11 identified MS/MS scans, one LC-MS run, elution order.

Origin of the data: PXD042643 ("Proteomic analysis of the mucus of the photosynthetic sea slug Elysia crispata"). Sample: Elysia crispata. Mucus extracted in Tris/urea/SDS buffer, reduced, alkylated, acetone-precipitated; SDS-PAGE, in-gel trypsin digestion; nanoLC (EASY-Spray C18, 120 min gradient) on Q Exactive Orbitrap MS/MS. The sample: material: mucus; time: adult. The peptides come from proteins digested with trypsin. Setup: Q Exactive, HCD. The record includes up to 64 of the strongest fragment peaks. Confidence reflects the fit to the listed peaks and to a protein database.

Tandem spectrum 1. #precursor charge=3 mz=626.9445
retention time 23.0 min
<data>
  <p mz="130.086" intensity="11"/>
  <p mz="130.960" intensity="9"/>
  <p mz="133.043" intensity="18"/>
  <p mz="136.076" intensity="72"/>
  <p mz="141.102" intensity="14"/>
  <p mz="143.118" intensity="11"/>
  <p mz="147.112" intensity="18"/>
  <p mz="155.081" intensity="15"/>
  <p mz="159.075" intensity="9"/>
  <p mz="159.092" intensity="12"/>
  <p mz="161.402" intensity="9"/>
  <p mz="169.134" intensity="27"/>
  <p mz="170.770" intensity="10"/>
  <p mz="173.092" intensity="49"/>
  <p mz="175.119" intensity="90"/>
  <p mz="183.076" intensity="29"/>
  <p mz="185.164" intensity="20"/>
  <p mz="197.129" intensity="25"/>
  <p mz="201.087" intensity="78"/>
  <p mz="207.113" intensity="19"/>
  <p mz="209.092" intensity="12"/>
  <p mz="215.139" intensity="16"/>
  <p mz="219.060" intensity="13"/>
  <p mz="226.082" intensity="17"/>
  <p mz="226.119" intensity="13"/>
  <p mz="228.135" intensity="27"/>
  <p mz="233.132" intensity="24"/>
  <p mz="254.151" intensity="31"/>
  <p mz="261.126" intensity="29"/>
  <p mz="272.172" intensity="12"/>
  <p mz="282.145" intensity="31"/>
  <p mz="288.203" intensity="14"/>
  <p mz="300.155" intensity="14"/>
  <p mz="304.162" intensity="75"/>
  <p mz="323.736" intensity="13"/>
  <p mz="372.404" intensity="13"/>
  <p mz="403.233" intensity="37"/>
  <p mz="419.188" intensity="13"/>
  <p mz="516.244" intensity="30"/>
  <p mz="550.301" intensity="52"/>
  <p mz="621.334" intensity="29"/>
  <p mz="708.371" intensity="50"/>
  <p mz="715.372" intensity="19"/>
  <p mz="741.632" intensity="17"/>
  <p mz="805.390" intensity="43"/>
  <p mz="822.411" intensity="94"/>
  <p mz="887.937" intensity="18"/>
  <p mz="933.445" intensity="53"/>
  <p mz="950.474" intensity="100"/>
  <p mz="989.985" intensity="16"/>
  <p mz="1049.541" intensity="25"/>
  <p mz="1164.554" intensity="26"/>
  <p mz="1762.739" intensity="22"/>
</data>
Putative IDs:
1) M[+15.9949]LDPEDM[+15.9949]VNSAKPDER (strong)
Elemental formula: C75H123N21O31S2 | Theoretical neutral mass: 1877.8135 Da | Precursor error: -1.0 ppm | Protein: F-actin cross-linking protein (RRG08_054360, A0AAE1B499) | Position in protein: 273-288 | Protein's organism: Elysia crispata
Identified fragments: 175.12 y1, 197.13 b2-CH4SO, 233.13 a2, 261.13 b2, 304.16 y2, 419.19 y3, 516.24 y4, 715.37 y6

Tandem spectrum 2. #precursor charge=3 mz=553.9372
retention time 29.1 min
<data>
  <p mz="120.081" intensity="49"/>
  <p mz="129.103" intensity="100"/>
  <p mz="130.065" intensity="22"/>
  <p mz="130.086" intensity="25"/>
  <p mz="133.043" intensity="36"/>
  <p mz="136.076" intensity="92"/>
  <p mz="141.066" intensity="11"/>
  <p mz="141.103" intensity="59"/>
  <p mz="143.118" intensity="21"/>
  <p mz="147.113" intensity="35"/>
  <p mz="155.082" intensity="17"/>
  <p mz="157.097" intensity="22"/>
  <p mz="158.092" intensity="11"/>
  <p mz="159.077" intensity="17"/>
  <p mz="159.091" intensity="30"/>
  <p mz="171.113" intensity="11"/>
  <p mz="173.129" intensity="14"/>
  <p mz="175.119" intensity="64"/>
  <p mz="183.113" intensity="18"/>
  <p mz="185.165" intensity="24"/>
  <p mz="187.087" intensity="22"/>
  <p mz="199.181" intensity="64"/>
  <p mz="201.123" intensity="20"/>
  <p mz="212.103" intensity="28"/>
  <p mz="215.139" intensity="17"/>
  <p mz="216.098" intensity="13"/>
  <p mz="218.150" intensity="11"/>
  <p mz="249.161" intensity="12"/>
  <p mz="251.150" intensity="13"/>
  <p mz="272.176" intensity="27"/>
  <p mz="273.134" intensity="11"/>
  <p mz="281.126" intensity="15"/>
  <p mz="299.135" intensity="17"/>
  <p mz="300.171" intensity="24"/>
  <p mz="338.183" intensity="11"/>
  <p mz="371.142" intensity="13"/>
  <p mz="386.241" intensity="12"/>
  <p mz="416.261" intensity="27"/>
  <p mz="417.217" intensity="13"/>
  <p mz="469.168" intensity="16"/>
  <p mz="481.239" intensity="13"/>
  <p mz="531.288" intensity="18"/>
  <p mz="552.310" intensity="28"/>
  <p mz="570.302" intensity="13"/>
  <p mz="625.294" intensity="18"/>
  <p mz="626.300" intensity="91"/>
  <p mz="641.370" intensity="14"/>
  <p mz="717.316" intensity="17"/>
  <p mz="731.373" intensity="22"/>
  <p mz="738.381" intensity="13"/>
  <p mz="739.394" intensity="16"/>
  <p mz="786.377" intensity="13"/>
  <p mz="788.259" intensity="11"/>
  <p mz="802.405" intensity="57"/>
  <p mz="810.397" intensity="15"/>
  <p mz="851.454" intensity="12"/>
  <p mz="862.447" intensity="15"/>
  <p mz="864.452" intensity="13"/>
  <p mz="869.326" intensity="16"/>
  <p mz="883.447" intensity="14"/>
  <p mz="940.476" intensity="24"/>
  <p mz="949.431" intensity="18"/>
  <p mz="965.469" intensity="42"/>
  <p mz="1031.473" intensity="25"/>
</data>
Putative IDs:
1) LIDSEHYAAEDVAAR (very strong)
Elemental formula: C71H110N20O26 | Theoretical neutral mass: 1658.7900 Da | Precursor error: -0.1 ppm | Protein: Spectrin alpha chain (RRG08_019058, A0AAE1A5N0) | Position in protein: 536-550 | Protein's organism: Elysia crispata
Identified fragments: 136.08 immonium Y, 158.09 y1-NH3, 175.12 y1, 199.18 a2, 416.26 y4, 469.17 DSEH internal, 531.29 y5, 717.32 y13²⁺, 731.37 y7, 802.41 y8, 965.47 y9

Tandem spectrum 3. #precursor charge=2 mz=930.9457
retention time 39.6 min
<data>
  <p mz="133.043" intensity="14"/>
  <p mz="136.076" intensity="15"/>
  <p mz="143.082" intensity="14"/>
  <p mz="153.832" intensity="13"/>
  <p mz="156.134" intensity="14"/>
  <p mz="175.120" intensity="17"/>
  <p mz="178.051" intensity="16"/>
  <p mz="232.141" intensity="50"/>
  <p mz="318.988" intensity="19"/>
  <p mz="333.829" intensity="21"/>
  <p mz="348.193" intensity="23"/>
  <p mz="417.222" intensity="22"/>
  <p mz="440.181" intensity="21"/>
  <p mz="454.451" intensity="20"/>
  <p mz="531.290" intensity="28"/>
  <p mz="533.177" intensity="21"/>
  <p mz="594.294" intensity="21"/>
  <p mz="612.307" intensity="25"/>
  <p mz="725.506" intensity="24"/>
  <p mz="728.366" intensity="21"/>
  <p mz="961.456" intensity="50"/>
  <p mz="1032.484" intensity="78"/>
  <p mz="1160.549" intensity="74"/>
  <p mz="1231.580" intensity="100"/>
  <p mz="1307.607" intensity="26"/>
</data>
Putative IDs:
1) AAGDTTLAQAC[+57.0215]NGVEAVGR (strong)
Elemental formula: C74H125N25O29S | Theoretical neutral mass: 1859.8796 Da | Precursor error: -1.5 ppm | Protein: Guanine nucleotide-binding protein subunit beta (RRG08_058987, A0AAE1E7H8) | Position in protein: 25-43 | Protein's organism: Elysia crispata
Identified fragments: 133.04 immonium C(cam), 143.08 b2, 175.12 y1, 232.14 y2, 531.29 y5, 612.31 b7-H2O, 961.46 y9, 1032.48 y10, 1160.55 y11, 1231.58 y12

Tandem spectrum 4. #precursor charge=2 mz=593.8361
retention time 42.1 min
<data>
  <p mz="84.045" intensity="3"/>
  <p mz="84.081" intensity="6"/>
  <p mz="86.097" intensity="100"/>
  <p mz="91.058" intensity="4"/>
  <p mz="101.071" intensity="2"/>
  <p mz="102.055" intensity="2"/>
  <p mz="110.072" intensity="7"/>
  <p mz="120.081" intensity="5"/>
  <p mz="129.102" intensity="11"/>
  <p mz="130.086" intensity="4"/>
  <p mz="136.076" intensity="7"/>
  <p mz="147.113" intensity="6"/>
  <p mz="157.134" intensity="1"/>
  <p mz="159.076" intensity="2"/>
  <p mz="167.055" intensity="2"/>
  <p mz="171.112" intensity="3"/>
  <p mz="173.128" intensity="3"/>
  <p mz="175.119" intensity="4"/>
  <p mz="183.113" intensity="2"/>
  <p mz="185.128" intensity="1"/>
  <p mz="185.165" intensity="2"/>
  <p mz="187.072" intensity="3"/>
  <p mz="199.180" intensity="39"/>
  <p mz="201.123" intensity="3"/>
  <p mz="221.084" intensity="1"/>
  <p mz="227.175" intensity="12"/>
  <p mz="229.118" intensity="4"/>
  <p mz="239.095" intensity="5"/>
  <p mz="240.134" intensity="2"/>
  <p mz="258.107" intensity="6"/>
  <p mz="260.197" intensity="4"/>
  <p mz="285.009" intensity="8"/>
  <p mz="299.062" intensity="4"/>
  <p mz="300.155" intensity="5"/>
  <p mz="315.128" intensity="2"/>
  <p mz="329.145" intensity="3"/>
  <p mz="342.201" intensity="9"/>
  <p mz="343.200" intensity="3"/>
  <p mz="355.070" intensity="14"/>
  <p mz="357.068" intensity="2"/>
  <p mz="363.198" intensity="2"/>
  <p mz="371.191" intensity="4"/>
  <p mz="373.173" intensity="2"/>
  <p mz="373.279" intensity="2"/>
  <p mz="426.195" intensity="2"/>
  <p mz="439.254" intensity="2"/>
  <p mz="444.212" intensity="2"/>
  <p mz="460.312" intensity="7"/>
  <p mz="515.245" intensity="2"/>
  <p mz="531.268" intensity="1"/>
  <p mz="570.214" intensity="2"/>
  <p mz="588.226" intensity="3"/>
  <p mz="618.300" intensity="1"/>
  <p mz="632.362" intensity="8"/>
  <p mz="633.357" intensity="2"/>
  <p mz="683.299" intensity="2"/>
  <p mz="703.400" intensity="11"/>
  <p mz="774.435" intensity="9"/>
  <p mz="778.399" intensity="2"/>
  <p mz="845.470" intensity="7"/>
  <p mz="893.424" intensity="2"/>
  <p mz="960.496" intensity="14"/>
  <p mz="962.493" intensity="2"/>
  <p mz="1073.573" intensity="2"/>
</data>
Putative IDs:
1) ILDAAAGDSLIK (very strong)
Elemental formula: C52H91N13O18 | Theoretical neutral mass: 1185.6605 Da | Precursor error: -2.4 ppm | Protein: Carboxylesterase type B domain-containing protein (RRG08_015707, A0AAE1EGD1) | Position in protein: 432-443 | Protein's organism: Elysia crispata
Identified fragments: 84.08 immonium K-NH3, 86.10 immonium L/I, 129.10 y1-H2O, 130.09 y1-NH3, 147.11 y1, 159.08 DA-CO internal, 173.13 SL-CO internal, 183.11 SL-H2O internal, 187.07 DA internal, 199.18 a2, 201.12 SL internal, 227.18 b2, 229.12 LD internal, 258.11 DAA internal, 260.20 y2, 300.16 LDA internal, 315.13 AAGD internal, 329.15 DAAA internal, 342.20 b3, 343.20 y7-H2O²⁺, 371.19 LDAA internal, 373.17 GDSL internal, 373.28 y3, 460.31 y4, 632.36 y6, 703.40 y7, 774.44 y8, 845.47 y9, 960.50 y10, 1073.57 y11

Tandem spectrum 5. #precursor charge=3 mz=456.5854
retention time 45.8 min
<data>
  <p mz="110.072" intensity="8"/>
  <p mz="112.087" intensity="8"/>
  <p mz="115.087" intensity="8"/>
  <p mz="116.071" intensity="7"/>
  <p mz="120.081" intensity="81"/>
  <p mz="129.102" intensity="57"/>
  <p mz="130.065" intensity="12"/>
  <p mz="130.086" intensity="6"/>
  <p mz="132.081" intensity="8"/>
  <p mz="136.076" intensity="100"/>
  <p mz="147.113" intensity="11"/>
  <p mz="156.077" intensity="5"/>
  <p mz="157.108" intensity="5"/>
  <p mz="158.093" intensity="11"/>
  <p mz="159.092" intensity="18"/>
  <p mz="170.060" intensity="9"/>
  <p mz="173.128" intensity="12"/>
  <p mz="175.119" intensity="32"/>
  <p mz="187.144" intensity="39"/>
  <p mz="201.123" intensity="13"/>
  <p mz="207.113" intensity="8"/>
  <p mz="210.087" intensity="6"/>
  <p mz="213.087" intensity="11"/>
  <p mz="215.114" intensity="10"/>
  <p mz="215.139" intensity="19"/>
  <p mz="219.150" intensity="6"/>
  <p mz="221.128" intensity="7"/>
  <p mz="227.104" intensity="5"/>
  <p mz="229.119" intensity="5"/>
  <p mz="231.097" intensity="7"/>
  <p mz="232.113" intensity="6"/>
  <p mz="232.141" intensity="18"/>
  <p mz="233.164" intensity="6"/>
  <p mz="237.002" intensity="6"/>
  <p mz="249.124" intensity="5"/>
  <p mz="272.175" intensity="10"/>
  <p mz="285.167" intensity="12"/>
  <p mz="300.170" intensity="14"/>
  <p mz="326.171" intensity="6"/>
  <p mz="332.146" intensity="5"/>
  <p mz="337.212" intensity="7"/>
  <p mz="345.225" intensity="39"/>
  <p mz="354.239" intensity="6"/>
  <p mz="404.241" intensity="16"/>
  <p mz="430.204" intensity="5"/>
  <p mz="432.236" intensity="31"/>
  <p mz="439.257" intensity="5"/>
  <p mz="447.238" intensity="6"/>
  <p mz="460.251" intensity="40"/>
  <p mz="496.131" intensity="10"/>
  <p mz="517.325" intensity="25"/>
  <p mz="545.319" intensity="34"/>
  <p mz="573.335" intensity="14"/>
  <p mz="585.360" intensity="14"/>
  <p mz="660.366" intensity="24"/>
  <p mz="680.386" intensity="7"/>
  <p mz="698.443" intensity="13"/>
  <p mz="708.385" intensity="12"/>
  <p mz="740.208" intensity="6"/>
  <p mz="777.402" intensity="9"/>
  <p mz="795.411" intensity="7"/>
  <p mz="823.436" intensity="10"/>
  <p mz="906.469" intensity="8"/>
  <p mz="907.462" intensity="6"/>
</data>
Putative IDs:
1) RQFIYSLDLGR (very strong)
Elemental formula: C62H98N18O17 | Theoretical neutral mass: 1366.7357 Da | Precursor error: -1.0 ppm
Identified fragments: 112.09 immonium R-NH3, 120.08 immonium F, 136.08 immonium Y, 157.11 y1-H2O, 158.09 y1-NH3, 173.13 SL-CO internal, 175.12 y1, 201.12 SL internal, 215.11 y2-NH3, 229.12 LD internal, 232.14 y2, 285.17 b2, 345.23 y3, 404.24 a3, 432.24 b3, 460.25 y4, 517.33 a4, 545.32 b4, 573.34 y5, 660.37 y6, 680.39 a5, 708.39 b5, 777.40 b6-H2O, 795.41 b6, 823.44 y7

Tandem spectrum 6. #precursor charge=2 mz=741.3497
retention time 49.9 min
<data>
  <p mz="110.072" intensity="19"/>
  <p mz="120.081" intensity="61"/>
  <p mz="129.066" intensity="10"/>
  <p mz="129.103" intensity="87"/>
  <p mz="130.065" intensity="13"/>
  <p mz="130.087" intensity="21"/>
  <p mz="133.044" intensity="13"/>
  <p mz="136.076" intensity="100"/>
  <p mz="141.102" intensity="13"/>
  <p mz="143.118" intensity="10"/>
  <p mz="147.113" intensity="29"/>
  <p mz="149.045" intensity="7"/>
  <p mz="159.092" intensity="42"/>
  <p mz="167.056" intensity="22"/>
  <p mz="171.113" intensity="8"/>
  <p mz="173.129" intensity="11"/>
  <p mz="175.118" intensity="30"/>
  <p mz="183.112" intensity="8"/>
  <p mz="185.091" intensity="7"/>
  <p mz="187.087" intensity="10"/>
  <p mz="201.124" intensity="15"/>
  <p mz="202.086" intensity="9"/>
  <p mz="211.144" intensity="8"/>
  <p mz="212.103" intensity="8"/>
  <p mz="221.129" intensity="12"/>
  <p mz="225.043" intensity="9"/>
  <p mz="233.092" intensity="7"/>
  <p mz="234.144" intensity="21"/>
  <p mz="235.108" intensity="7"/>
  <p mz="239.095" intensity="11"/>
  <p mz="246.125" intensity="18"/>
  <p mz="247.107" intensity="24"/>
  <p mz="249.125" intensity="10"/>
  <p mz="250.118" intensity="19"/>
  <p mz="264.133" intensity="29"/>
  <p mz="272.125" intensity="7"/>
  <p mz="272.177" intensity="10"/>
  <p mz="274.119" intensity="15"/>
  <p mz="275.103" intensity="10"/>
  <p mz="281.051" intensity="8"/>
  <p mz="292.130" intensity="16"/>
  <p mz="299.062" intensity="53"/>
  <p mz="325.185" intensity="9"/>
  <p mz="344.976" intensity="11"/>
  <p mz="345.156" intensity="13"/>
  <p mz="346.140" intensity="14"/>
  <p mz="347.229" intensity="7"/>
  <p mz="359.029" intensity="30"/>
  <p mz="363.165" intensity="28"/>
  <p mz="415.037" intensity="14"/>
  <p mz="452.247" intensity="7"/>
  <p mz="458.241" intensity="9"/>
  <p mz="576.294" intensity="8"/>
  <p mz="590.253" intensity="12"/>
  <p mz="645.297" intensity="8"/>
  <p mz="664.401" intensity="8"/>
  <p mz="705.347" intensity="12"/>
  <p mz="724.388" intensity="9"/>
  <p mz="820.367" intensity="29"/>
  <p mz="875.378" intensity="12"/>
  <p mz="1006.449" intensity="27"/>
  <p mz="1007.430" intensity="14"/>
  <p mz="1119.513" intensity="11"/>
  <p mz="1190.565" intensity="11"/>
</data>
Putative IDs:
1) QYALWDENDLSK (very strong)
Elemental formula: C66H96N16O23 | Theoretical neutral mass: 1480.6834 Da | Precursor error: +1.0 ppm | Protein: Coronin (RRG08_045481, A0AAE1ADU9) | Position in protein: 240-251 | Protein's organism: Elysia crispata
Identified fragments: 129.10 y1-H2O, 130.09 y1-NH3, 136.08 immonium Y, 147.11 y1, 159.09 immonium W, 234.14 y2, 264.13 a2, 274.12 b2-H2O, 275.10 b2-NH3, 292.13 b2, 345.16 b3-H2O, 346.14 b3-NH3, 347.23 y3, 363.17 b3, 458.24 b4-H2O, 576.29 y5, 645.30 b5-NH3, 705.35 y6, 820.37 y7, 1006.45 y8, 1190.57 y10

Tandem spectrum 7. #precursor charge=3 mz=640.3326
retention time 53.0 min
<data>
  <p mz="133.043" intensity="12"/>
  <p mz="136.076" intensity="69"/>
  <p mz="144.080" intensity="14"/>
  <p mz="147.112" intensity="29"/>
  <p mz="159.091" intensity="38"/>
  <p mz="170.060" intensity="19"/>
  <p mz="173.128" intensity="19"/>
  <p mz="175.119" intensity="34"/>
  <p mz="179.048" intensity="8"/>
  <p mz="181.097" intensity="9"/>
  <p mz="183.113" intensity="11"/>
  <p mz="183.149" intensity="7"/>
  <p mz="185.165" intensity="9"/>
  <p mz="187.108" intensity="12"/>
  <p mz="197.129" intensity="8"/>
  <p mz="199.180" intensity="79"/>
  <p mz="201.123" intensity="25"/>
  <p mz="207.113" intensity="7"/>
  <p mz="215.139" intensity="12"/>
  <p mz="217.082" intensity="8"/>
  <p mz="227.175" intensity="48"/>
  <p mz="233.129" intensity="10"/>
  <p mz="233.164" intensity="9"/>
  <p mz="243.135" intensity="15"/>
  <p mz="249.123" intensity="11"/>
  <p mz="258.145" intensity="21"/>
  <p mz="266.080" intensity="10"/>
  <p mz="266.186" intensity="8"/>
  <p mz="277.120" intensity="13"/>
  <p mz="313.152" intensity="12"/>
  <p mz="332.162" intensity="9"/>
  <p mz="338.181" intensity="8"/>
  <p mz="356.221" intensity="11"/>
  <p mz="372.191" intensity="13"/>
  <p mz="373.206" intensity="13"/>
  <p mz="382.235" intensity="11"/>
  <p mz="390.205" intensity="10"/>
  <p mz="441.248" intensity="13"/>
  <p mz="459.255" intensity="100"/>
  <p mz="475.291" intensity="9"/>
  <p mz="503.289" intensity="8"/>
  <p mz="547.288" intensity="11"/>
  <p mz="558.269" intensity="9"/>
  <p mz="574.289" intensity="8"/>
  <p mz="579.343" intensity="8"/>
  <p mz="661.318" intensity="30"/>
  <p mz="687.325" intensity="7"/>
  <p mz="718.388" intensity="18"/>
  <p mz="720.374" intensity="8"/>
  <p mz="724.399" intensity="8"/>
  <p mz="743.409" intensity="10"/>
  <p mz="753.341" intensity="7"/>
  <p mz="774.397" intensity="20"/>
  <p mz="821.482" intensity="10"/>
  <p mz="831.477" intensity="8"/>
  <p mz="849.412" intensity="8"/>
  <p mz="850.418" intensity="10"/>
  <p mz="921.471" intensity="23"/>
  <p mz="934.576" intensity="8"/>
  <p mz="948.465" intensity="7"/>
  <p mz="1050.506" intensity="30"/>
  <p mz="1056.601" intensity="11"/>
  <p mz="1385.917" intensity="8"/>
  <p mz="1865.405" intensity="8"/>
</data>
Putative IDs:
1) NKEWQPYAALC[+57.0215]AAAVVK (strong)
Elemental formula: C87H135N23O24S | Theoretical neutral mass: 1917.9771 Da | Precursor error: -0.6 ppm | Protein: Winged helix-turn-helix domain-containing protein (RRG08_058177, A0AAE0Y298) | Position in protein: 556-572 | Protein's organism: Elysia crispata
Identified fragments: 133.04 immonium C(cam), 136.08 immonium Y, 147.11 y1, 159.09 immonium W, 173.13 y3²⁺, 332.16 PYA internal, 372.19 b3, 558.27 b4, 718.39 y7, 774.40 y14²⁺, 831.48 y8
Likely interfering peptide: LLEFLSDPSQK (2+), giving 227.18 b2, 459.26 y4, 503.29 b4, 661.32 y6, 921.47 y8, 1050.51 y9

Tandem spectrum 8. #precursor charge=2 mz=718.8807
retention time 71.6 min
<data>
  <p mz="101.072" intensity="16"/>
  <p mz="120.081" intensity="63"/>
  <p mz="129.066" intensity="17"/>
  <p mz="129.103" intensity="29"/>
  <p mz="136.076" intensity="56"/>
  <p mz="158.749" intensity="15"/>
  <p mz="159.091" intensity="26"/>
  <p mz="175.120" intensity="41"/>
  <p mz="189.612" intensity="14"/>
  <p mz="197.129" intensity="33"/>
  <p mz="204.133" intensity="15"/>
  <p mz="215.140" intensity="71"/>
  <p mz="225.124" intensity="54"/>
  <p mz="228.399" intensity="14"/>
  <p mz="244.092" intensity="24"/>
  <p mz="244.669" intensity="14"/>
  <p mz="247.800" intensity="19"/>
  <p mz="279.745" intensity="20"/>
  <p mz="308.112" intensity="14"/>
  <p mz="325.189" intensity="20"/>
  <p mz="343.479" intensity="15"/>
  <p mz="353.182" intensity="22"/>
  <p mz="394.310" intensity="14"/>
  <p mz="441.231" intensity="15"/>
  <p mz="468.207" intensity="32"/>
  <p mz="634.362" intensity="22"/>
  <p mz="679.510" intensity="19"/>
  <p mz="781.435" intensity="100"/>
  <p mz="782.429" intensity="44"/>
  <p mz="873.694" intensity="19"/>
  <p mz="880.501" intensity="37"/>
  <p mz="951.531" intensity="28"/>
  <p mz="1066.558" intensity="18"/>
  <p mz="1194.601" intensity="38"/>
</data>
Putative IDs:
1) ELGADAVFAFQLR (very strong)
Elemental formula: C66H101N17O19 | Theoretical neutral mass: 1435.7460 Da | Precursor error: +0.6 ppm | Protein: Uncharacterized protein (RRG08_062073, A0AAE0ZI26) | Position in protein: 527-539 | Protein's organism: Elysia crispata
Identified fragments: 120.08 immonium F, 129.07 GA internal, 175.12 y1, 215.14 a2, 225.12 b2-H2O, 244.09 GAD internal, 353.18 b4-H2O, 468.21 b5-H2O, 634.36 y5, 781.44 y6, 880.50 y7, 951.53 y8, 1066.56 y9, 1194.60 y11

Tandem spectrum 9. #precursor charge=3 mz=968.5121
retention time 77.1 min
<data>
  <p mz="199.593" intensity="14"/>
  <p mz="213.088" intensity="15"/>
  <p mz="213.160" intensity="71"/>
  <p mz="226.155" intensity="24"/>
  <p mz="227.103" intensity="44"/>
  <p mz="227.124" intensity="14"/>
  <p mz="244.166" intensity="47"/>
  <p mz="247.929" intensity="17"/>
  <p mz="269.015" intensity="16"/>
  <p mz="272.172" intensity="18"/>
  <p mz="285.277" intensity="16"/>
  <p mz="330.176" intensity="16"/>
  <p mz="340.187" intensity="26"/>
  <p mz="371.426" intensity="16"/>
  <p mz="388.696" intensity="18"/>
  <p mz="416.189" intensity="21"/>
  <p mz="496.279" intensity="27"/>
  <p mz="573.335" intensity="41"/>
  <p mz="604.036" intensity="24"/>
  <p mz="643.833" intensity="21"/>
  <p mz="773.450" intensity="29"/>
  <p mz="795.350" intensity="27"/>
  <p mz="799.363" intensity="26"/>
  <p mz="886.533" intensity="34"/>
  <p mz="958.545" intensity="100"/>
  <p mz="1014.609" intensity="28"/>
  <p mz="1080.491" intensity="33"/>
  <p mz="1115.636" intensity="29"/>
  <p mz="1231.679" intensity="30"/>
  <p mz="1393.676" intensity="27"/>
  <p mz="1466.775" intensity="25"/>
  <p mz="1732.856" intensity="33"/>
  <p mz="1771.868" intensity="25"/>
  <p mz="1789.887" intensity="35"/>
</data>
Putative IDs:
1) VIFGPELVM[+15.9949]LGPDEQFTQLSLSGGKPK (strong)
Elemental formula: C132H211N31O40S | Theoretical neutral mass: 2902.5150 Da | Precursor error: -0.2 ppm | Protein: Major vault protein (RRG08_024695, A0AAE0YF41) | Position in protein: 476-502 | Protein's organism: Elysia crispata
Identified fragments: 213.16 b2, 226.16 y2-H2O, 244.17 y2, 330.18 SGGK internal, 340.19 PEL internal, 573.34 y6, 773.45 y8, 886.53 y9, 1014.61 y10, 1115.64 b10, 1771.87 b16-NH3

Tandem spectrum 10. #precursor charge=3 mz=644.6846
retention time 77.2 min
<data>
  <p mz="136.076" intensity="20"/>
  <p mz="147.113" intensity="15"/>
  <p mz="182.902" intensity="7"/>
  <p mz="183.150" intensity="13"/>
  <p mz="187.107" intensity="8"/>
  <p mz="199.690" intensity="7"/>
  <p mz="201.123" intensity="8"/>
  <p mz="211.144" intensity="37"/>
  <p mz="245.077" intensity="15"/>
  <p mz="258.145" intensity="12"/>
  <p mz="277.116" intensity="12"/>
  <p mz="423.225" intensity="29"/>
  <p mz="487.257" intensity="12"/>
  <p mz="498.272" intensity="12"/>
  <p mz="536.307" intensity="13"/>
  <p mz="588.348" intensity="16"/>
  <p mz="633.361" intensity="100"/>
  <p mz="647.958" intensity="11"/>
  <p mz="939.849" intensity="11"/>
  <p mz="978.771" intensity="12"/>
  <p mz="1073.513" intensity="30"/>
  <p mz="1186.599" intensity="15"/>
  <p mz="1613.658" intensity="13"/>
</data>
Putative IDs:
1) IPKDVFEDELIPLFEK (strong)
Elemental formula: C92H142N18O27 | Theoretical neutral mass: 1931.0292 Da | Precursor error: +1.4 ppm | Protein: RRM domain-containing protein (RRG08_046614, A0AAE1E2F1) | Position in protein: 162-177 | Protein's organism: Elysia crispata
Identified fragments: 147.11 y1, 183.15 a2, 211.14 b2, 245.08 ED internal, 258.15 y2-H2O, 277.12 FE internal, 423.23 y3, 487.26 PLFE internal, 536.31 y4, 633.36 y5, 1073.51 b9, 1186.60 b10

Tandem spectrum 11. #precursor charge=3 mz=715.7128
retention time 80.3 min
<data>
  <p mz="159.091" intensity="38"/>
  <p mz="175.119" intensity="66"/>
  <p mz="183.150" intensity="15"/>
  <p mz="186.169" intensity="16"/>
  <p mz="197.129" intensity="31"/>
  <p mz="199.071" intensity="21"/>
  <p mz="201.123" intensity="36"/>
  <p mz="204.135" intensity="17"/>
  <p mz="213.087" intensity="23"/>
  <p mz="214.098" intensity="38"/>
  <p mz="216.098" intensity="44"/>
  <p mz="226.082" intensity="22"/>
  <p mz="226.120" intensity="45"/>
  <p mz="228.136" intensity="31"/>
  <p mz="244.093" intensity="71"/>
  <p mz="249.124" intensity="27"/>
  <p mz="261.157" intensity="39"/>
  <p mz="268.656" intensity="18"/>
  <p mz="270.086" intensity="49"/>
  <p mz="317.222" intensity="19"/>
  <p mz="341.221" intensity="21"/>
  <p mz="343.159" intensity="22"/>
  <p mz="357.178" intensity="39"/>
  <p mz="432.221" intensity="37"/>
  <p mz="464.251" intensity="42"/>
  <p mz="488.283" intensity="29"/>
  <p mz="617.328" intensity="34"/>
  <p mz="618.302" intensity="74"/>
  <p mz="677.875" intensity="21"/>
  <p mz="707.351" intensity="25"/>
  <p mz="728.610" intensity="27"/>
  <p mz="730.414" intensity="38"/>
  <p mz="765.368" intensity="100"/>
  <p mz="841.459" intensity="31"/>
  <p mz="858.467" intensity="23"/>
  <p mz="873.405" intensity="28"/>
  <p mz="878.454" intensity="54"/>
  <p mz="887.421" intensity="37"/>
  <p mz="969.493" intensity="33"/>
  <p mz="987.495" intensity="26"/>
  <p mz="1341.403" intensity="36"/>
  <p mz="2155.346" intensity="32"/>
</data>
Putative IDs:
1) NELTFLDLNVQQIENLNK (strong)
Elemental formula: C94H153N25O32 | Theoretical neutral mass: 2144.1113 Da | Precursor error: +2.4 ppm | Protein: UTP--glucose-1-phosphate uridylyltransferase (RRG08_054334, A0AAE1B431) | Position in protein: 138-155 | Protein's organism: Elysia crispata
Identified fragments: 216.10 a2, 226.08 b2-H2O, 244.09 b2, 261.16 y2, 357.18 b3, 488.28 y4, 617.33 y5, 730.41 y6, 858.47 y7, 969.49 y8-NH3